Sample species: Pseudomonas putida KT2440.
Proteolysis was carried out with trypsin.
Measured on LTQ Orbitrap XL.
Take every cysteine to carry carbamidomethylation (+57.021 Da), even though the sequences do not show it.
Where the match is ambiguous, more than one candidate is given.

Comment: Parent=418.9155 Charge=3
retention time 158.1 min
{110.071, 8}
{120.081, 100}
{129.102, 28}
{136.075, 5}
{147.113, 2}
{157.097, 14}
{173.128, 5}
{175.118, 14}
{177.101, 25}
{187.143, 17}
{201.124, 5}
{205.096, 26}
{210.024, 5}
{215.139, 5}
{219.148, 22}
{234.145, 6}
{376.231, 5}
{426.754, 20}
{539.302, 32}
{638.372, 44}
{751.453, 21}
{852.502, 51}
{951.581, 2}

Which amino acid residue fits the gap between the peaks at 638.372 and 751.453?
Spacing 113.081 -> leucine or isoleucine (L/I), residue mass 113.084.

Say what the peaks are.
imm H 110.071; imm F 120.081; a2 129.102; b2 157.097; int VT-28 173.128; y1 175.118; int GF-28 177.101; int TL-28 187.143; int VT 201.124; int GF 205.096; int TL 215.139; y6^2 376.231; y7^2 426.754; y4 539.302; y5 638.372; y6 751.453; y7 852.502

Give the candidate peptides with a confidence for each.
VGFVTLVNHLR (99%)